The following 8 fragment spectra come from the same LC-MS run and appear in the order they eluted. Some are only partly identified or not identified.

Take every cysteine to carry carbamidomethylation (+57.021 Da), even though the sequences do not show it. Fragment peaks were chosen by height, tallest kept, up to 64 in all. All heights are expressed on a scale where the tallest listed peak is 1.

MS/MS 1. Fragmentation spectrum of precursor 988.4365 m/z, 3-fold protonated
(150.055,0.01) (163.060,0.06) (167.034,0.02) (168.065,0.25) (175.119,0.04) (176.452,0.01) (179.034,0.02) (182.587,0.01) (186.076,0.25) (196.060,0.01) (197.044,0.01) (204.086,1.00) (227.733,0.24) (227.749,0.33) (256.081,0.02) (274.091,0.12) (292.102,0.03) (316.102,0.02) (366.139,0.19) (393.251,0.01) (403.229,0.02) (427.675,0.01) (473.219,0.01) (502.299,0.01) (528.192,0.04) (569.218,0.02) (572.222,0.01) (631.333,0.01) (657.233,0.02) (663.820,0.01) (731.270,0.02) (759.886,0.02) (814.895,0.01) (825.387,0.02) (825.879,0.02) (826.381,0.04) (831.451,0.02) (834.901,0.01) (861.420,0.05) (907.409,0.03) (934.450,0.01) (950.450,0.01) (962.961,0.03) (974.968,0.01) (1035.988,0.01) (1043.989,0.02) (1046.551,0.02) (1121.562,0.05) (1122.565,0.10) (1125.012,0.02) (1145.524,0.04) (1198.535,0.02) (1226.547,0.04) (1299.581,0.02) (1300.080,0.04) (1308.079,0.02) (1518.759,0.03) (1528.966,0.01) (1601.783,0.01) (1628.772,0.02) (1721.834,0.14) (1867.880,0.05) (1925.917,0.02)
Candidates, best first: {"VQNMSQSIEVLDR carrying about 1445 Da of N-glycan of unsettled composition": "fairly confident, 90%"}
Matched peaks:
(150.055,0.01)(?) (163.060,0.06)(?) (167.034,0.02)(?) (168.065,0.25)(HexNAc-2H2O) (175.119,0.04)(y1) (176.452,0.01)(?) (179.034,0.02)(?) (182.587,0.01)(?) (186.076,0.25)(HexNAc-H2O) (196.060,0.01)(?) (197.044,0.01)(?) (204.086,1.00)(HexNAc) (227.733,0.24)(?) (227.749,0.33)(?) (256.081,0.02)(?) (274.091,0.12)(?) (292.102,0.03)(?) (316.102,0.02)(?) (366.139,0.19)(HexHexNAc) (393.251,0.01)(?) (403.229,0.02)(y3) (427.675,0.01)(?) (473.219,0.01)(b4) (502.299,0.01)(y4) (528.192,0.04)(Hex2HexNAc) (569.218,0.02)(?) (572.222,0.01)(?) (631.333,0.01)(y5) (657.233,0.02)(?) (663.820,0.01)(?) (731.270,0.02)(?) (759.886,0.02)(Y0²⁺) (814.895,0.01)(?) (825.387,0.02)(?) (825.879,0.02)(?) (826.381,0.04)(?) (831.451,0.02)(y7) (834.901,0.01)(?) (861.420,0.05)(Y1²⁺) (907.409,0.03)(?) (934.450,0.01)(Y1+Fuc²⁺) (950.450,0.01)(?) (962.961,0.03)(Y2²⁺) (974.968,0.01)(?) (1035.988,0.01)(Y2+Fuc²⁺) (1043.989,0.02)(Y3²⁺) (1046.551,0.02)(y9) (1121.562,0.05)(?) (1122.565,0.10)(?) (1125.012,0.02)(Y4²⁺) (1145.524,0.04)(?) (1198.535,0.02)(?) (1226.547,0.04)(?) (1299.581,0.02)(?) (1300.080,0.04)(?) (1308.079,0.02)(?) (1518.759,0.03)(Y0) (1528.966,0.01)(?) (1601.783,0.01)(?) (1628.772,0.02)(?) (1721.834,0.14)(Y1) (1867.880,0.05)(Y1+Fuc) (1925.917,0.02)(?)

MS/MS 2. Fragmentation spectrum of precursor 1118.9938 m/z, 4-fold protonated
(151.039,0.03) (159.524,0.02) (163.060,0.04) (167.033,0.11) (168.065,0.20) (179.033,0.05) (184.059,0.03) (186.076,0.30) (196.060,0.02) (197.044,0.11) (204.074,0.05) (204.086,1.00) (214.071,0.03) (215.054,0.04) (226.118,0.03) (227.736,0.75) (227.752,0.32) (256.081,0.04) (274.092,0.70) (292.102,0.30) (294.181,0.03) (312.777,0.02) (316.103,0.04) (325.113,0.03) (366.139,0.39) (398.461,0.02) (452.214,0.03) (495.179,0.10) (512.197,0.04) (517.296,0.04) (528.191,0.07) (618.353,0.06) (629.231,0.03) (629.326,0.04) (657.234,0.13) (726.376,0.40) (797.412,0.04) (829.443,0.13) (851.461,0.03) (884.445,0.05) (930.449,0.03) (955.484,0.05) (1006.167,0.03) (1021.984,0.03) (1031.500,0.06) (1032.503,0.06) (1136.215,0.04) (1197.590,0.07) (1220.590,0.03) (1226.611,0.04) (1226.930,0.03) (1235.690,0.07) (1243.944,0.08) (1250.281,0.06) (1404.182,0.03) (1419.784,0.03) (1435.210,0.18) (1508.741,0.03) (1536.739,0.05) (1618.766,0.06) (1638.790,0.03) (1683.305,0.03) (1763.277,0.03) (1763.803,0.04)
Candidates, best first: unknown

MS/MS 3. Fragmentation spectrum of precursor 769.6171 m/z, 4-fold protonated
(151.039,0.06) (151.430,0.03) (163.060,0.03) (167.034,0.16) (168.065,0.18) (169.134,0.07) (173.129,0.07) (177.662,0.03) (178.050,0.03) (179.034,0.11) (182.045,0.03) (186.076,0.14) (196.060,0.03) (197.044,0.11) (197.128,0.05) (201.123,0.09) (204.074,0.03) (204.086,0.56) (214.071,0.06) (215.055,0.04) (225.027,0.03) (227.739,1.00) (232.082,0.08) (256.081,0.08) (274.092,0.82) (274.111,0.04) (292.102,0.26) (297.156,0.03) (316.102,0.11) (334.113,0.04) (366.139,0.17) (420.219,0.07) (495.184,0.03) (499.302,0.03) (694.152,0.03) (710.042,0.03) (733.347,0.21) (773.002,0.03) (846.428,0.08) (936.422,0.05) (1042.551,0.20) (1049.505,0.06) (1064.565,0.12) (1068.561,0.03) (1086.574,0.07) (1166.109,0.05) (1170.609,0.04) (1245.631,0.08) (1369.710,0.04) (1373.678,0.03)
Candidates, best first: unknown

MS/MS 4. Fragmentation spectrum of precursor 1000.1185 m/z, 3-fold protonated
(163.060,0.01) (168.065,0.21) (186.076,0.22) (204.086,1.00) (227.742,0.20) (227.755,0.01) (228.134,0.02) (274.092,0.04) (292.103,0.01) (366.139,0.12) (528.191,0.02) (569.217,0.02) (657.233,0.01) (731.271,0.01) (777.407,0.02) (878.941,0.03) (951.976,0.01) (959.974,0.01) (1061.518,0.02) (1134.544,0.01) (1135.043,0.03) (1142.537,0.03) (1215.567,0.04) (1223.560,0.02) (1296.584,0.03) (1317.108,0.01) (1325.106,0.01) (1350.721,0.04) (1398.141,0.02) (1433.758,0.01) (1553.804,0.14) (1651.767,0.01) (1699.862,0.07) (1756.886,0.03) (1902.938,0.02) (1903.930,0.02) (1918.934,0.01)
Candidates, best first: no reliable match

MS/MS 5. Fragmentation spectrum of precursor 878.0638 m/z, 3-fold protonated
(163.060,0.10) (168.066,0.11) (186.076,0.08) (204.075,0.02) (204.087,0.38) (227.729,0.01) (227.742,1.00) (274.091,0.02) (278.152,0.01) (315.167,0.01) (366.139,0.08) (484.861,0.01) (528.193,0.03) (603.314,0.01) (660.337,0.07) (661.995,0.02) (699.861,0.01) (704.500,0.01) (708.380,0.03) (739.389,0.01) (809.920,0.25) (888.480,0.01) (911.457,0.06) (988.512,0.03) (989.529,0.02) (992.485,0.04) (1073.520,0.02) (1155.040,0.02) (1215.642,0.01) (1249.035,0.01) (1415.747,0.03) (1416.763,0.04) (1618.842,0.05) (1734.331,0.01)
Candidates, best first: {"LSN[Glycan:HexNAc2Hex5]ITNIGPLDMK": "fairly confident, 90%"}
Matched peaks:
(163.060,0.10)(?) (168.066,0.11)(HexNAc-2H2O) (186.076,0.08)(HexNAc-H2O) (204.075,0.02)(?) (204.087,0.38)(HexNAc) (227.729,0.01)(?) (227.742,1.00)(?) (274.091,0.02)(?) (278.152,0.01)(y2) (315.167,0.01)(b3) (366.139,0.08)(HexHexNAc) (484.861,0.01)(?) (528.193,0.03)(Hex2HexNAc) (603.314,0.01)(y5) (660.337,0.07)(y6) (661.995,0.02)(Y3³⁺) (699.861,0.01)(?) (704.500,0.01)(?) (708.380,0.03)(Y0²⁺) (739.389,0.01)(b7-NH3) (809.920,0.25)(Y1²⁺) (888.480,0.01)(?) (911.457,0.06)(Y2²⁺) (988.512,0.03)(y9) (989.529,0.02)(?) (992.485,0.04)(Y3²⁺) (1073.520,0.02)(Y4²⁺) (1155.040,0.02)(?) (1215.642,0.01)(y11) (1249.035,0.01)(?) (1415.747,0.03)(Y0) (1416.763,0.04)(?) (1618.842,0.05)(Y1) (1734.331,0.01)(?)

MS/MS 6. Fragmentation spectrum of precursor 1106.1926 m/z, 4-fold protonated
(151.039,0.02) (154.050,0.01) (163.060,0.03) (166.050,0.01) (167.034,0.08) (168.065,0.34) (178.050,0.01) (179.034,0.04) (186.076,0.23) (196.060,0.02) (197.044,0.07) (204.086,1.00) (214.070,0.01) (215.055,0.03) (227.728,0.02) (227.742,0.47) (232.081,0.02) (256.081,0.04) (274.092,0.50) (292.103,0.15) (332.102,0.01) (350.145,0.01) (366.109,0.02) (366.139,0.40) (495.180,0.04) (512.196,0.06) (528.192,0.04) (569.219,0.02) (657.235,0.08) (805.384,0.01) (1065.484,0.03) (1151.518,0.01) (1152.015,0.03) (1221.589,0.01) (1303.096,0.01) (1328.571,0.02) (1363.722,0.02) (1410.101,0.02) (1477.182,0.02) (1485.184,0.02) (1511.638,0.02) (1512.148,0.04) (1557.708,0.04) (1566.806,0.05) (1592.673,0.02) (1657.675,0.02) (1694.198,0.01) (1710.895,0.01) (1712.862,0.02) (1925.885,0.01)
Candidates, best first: no reliable match

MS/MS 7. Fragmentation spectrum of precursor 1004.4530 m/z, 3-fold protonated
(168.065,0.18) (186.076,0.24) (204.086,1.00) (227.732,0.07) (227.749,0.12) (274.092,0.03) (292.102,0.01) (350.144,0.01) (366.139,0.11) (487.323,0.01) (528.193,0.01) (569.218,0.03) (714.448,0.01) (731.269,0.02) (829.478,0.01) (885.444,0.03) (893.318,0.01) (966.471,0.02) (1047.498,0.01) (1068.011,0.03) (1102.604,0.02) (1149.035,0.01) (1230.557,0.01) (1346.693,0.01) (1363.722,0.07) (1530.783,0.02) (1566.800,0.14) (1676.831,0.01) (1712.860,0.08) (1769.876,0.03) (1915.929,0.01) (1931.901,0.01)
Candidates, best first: {"NFSSVDNLNLLK plus an N-glycan near 1648 Da; its composition is open": "fairly confident, 90%"}
Matched peaks:
(168.065,0.18)(HexNAc-2H2O) (186.076,0.24)(HexNAc-H2O) (204.086,1.00)(HexNAc) (227.732,0.07)(?) (227.749,0.12)(?) (274.092,0.03)(?) (292.102,0.01)(?) (350.144,0.01)(?) (366.139,0.11)(HexHexNAc) (487.323,0.01)(y4) (528.193,0.01)(Hex2HexNAc) (569.218,0.03)(?) (714.448,0.01)(y6) (731.269,0.02)(?) (829.478,0.01)(y7) (885.444,0.03)(Y2²⁺) (893.318,0.01)(?) (966.471,0.02)(Y3²⁺) (1047.498,0.01)(Y4²⁺) (1068.011,0.03)(?) (1102.604,0.02)(y10) (1149.035,0.01)(?) (1230.557,0.01)(?) (1346.693,0.01)(?) (1363.722,0.07)(Y0) (1530.783,0.02)(?) (1566.800,0.14)(Y1) (1676.831,0.01)(?) (1712.860,0.08)(Y1+Fuc) (1769.876,0.03)(Y2) (1915.929,0.01)(Y2+Fuc) (1931.901,0.01)(Y3)

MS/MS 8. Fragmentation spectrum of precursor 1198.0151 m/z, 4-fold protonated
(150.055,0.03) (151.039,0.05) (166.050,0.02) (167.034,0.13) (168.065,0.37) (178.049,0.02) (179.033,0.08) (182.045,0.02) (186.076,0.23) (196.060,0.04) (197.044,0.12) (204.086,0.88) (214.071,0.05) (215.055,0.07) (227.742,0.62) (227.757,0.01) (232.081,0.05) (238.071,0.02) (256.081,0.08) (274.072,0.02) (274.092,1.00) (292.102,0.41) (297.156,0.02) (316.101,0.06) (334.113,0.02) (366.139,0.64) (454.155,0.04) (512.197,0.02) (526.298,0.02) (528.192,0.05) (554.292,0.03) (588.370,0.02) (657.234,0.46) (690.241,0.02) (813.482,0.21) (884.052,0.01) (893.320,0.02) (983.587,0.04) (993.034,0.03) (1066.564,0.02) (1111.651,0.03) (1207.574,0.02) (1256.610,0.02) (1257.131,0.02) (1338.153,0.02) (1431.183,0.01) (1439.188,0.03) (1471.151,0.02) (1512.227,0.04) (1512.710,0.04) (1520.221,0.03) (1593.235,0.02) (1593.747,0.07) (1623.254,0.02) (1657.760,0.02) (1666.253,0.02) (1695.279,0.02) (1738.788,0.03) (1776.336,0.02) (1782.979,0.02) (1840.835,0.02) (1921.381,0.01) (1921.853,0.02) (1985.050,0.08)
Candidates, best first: {"NN[Glycan:HexNAc5Hex6Fuc1NeuAc3]VTEIQGIPGAASGLIK": "fairly confident, 90%"}
Matched peaks:
(150.055,0.03)(?) (151.039,0.05)(?) (166.050,0.02)(?) (167.034,0.13)(?) (168.065,0.37)(HexNAc-2H2O) (178.049,0.02)(?) (179.033,0.08)(?) (182.045,0.02)(?) (186.076,0.23)(HexNAc-H2O) (196.060,0.04)(?) (197.044,0.12)(?) (204.086,0.88)(HexNAc) (214.071,0.05)(?) (215.055,0.07)(?) (227.742,0.62)(?) (227.757,0.01)(?) (232.081,0.05)(?) (238.071,0.02)(?) (256.081,0.08)(?) (274.072,0.02)(?) (274.092,1.00)(NeuAc-H2O) (292.102,0.41)(NeuAc) (297.156,0.02)(PGAA internal) (316.101,0.06)(?) (334.113,0.02)(?) (366.139,0.64)(HexHexNAc) (454.155,0.04)(?) (512.197,0.02)(HexHexNAcFuc) (526.298,0.02)(?) (528.192,0.05)(Hex2HexNAc) (554.292,0.03)(?) (588.370,0.02)(y6) (657.234,0.46)(HexHexNAcNeuAc) (690.241,0.02)(?) (813.482,0.21)(y9) (884.052,0.01)(?) (893.320,0.02)(?) (983.587,0.04)(y11) (993.034,0.03)(Y1²⁺) (1066.564,0.02)(?) (1111.651,0.03)(y12) (1207.574,0.02)(?) (1256.610,0.02)(Y4²⁺) (1257.131,0.02)(?) (1338.153,0.02)(?) (1431.183,0.01)(?) (1439.188,0.03)(?) (1471.151,0.02)(?) (1512.227,0.04)(?) (1512.710,0.04)(?) (1520.221,0.03)(?) (1593.235,0.02)(?) (1593.747,0.07)(?) (1623.254,0.02)(?) (1657.760,0.02)(?) (1666.253,0.02)(?) (1695.279,0.02)(?) (1738.788,0.03)(?) (1776.336,0.02)(?) (1782.979,0.02)(?) (1840.835,0.02)(?) (1921.381,0.01)(?) (1921.853,0.02)(?) (1985.050,0.08)(Y1)

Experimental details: Digestion: trypsin. Tandem mass spectra were obtained by HCD.